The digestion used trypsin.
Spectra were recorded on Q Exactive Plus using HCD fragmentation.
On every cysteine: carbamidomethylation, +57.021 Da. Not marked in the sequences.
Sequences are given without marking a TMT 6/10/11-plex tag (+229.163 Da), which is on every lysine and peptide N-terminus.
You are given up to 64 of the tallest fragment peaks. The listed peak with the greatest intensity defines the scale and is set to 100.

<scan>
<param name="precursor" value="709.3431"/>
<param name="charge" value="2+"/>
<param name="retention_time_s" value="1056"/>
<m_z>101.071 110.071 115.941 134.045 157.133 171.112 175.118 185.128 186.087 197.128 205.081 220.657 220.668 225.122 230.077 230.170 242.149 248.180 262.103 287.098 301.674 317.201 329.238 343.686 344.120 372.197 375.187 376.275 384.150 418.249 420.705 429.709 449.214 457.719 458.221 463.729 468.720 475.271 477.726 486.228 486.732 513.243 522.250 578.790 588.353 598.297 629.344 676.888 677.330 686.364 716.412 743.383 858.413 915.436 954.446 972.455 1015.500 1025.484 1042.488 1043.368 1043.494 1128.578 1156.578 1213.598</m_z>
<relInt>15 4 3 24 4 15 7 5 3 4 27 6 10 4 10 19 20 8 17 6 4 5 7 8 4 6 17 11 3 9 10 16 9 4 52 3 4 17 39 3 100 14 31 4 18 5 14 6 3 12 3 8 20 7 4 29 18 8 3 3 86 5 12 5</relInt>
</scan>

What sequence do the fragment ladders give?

The precursor sits at m/z 709.3431 with charge 2+, so the neutral mass is 1416.672 Da.

Stepping through the y ions from the C-terminus, beginning from water plus a proton (19.018):
y1 134.045: +115.027 = D
y2 205.081: +71.036 = A
y3 262.103: +57.022 = G
y4 375.187: +113.084 = L/I
Step from the final y ion to the whole peptide (MH+): 1042.49 = a stretch of undetermined residues

b series (read from the N-terminus; start 1.007, a proton):
b1 317.201: +316.194 = S with the terminal +229.16
b2 418.249: +101.048 = T
b3 475.271: +57.022 = G
b5 629.344: +154.073 = a gap that may be G + P (this step gives no order)
b6 686.364: +57.020 = G
b7 743.383: +57.019 = G
b8 858.413: +115.030 = D
b9 915.436: +57.023 = G
b10 972.455: +57.019 = G
b11 1043.494: +71.039 = A
b12 1156.578: +113.084 = L/I
b13 1213.598: +57.020 = G
From the final b ion to the whole peptide (MH+ minus water): 186.07 = a gap that may be W, or A + D, or E + G (this step gives no order)

From these steps alone: STG[154.073 Da]GGDGGALGAD. Any L could be I.

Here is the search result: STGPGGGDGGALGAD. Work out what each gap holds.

PG accounts for the 154.073 gap (calc. 154.074).
The whole peptide comes to 1416.668 Da, against 1416.672 measured.

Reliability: confident, 99%
Ions assigned: 134.05: y1, 186.09: internal GGA, 205.08: y2, 230.08: internal GGD, 230.17: whole tag, 242.15: internal GAL, 262.10: y3, 287.10: internal GGGD, 317.20: b1, 375.19: y4, 384.15: internal PGGGD, 418.25: b2, 475.27: b3, 629.34: b5, 686.36: b6, 743.38: b7, 858.41: b8, 915.44: b9, 954.45: b10-H2O, 972.46: b10, 1015.50: a11, 1025.48: b11-H2O, 1043.49: b11, 1128.58: a12, 1156.58: b12, 1213.60: b13